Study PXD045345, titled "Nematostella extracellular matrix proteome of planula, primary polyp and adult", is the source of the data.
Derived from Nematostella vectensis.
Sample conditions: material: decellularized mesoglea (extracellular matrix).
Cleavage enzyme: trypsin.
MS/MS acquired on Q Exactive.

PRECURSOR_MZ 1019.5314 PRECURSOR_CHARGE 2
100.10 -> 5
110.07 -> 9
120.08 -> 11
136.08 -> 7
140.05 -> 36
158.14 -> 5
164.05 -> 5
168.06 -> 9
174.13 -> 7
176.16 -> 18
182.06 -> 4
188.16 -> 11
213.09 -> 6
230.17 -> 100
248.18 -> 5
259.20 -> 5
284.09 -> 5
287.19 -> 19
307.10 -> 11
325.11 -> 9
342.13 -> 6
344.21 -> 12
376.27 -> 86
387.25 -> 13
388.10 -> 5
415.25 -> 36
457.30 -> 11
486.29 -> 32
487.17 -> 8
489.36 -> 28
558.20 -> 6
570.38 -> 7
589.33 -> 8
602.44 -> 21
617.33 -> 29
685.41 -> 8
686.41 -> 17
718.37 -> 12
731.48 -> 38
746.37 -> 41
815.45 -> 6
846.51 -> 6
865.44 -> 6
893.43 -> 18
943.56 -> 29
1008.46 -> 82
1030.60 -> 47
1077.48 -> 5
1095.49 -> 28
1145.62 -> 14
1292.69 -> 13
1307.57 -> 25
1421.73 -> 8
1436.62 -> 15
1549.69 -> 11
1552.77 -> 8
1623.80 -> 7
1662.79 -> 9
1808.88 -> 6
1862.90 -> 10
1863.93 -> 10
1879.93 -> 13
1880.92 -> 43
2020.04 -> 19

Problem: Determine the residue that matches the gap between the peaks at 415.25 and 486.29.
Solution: The residue matching the gap of 71.04 is alanine (A), residue mass 71.04.

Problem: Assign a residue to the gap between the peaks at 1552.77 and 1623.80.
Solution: Measured gap 71.03 versus residue mass 71.04: a match to alanine (A).

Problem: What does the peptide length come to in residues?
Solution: A total of 14 residues.

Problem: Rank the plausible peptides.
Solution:
1) (tmt)-GQAMEFDSPDELLK(tmt) (0.99)

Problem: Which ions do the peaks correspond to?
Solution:
m/z 120.08: imm F
m/z 213.09: internal PD
m/z 230.17: cleaved tag
m/z 259.20: a1
m/z 287.19: b1
m/z 342.13: internal PDE
m/z 376.27: y1
m/z 387.25: a2
m/z 415.25: b2
m/z 486.29: b3
m/z 489.36: y2
m/z 589.33: a4
m/z 602.44: y3
m/z 617.33: b4
m/z 718.37: a5
m/z 731.48: y4
m/z 746.37: b5
m/z 846.51: y5
m/z 865.44: a6
m/z 893.43: b6
m/z 943.56: y6
m/z 1008.46: b7
m/z 1030.60: y7
m/z 1077.48: b8-H2O
m/z 1095.49: b8
m/z 1145.62: y8
m/z 1292.69: y9
m/z 1307.57: b10
m/z 1421.73: y10
m/z 1436.62: b11
m/z 1549.69: b12
m/z 1552.77: y11
m/z 1623.80: y12
m/z 1662.79: b13